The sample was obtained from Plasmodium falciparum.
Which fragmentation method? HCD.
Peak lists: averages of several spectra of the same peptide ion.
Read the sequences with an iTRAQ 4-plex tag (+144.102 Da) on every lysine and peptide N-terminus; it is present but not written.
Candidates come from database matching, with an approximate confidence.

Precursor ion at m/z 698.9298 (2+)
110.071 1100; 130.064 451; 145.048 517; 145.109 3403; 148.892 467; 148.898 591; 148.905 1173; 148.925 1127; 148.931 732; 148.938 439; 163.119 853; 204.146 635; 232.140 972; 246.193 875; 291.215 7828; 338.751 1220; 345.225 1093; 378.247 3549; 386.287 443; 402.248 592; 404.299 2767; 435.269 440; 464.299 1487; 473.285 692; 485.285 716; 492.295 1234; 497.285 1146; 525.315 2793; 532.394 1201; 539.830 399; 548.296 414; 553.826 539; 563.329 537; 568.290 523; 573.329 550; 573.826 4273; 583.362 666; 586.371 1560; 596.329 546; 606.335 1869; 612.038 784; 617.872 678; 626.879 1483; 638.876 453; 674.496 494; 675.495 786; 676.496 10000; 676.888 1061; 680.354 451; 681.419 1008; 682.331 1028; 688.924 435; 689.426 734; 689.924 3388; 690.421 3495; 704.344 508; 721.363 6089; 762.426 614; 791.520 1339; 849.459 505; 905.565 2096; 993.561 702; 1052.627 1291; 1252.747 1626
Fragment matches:
145.109: tag ion
204.146: a1
232.140: b1
291.215: y1
345.225: b2
386.287: y2-H2O
404.299: y2
464.299: a3
492.295: b3
497.285: b6(2+)
553.826: b7(2+)
583.362: y7(2+)
606.335: b4
676.496: y3
689.924: p-H2O(2+)
690.421: p-NH3(2+)
704.344: b5-NH3
721.363: b5
791.520: y4
905.565: y5
993.561: b6
1052.627: y6
Possible identities:
1) SLFNDKLK - 0.99
PTMs: only the fixed ones | Formula: C56[13C]9H109N14[15N]3O16 | Share of listed intensity explained: 57%